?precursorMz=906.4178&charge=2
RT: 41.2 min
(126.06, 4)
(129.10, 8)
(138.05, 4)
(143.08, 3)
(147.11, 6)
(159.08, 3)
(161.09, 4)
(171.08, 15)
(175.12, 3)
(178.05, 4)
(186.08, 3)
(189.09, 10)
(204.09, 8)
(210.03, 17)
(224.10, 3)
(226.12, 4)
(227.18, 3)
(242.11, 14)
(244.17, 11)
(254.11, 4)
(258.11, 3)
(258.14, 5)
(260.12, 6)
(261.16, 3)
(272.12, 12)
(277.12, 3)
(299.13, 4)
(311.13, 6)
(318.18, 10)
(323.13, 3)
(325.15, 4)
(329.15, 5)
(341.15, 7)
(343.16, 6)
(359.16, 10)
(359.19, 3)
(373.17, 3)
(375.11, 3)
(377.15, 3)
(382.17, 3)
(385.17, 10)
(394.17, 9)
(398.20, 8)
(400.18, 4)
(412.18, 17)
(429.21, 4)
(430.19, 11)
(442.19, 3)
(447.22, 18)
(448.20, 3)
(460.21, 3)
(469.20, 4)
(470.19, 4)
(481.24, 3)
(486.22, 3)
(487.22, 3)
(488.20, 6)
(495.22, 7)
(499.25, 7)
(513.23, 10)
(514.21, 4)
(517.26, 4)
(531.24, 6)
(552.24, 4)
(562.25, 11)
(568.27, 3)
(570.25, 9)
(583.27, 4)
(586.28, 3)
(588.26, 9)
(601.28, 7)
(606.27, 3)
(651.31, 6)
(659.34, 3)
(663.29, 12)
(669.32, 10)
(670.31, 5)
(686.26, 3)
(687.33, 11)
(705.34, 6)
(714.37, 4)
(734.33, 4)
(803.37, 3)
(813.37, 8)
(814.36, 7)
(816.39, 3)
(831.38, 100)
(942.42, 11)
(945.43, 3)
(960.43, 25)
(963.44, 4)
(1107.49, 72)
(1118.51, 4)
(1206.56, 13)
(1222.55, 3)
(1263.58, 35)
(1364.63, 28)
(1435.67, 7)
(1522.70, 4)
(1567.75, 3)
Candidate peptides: {"TSTSATGVFEPATDEGNK": "99%"}
Monoisotopic mass: 1810.8221 Da
Share of listed intensity explained: 64%
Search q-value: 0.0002
Source protein: PCI domain-containing protein (PLOB_00043551, A0ABN8PH17)
Protein positions: 328-345
Organism: Porites lobata
Measured neutral mass: 1810.821 Da
Residues the ladder does not order: T1-S2
What each peak is:
* 129.10 = y1-H2O
* 147.11 = y1
* 159.08 = SA internal
* 161.09 = a2
* 171.08 = b2-H2O
* 189.09 = b2
* 242.11 = TSA-H2O internal
* 258.14 = TGV internal
* 260.12 = TSA internal
* 261.16 = y2
* 272.12 = b3-H2O
* 277.12 = FE internal
* 318.18 = y3
* 359.16 = b4-H2O
* 385.17 = PATD internal
* 429.21 = y4-H2O
* 430.19 = b5-H2O
* 447.22 = y4
* 448.20 = b5
* 531.24 = b6-H2O
* 562.25 = y5
* 588.26 = b7-H2O
* 606.27 = b7
* 663.29 = y6
* 687.33 = b8-H2O
* 705.34 = b8
* 734.33 = y7
* 803.37 = y16-H2O++
* 813.37 = y8-H2O
* 814.36 = y8-NH3
* 831.38 = y8
* 942.42 = y9-H2O
* 960.43 = y9
* 963.44 = b10-H2O
* 1107.49 = y10
* 1206.56 = y11
* 1263.58 = y12
* 1364.63 = y13
* 1435.67 = y14
* 1522.70 = y15

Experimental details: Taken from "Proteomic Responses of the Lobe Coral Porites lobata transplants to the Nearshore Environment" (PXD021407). The sample originates from Porites lobata. Reciprocal transplant experiment with lobe coral colonies from a polluted nearshore site and a less polluted offshore site, testing whether the populations are locally adapted. Fragments of three colonies per population were back- or cross-transplanted for 30 days (4 origin-by-site treatments) and the coral host proteome was compared. Sample conditions: material: coral fragment; extract: host S9 post-mitochondrial protein fraction, tryptic digest. Digested with trypsin. Setup: Q Exactive, HCD.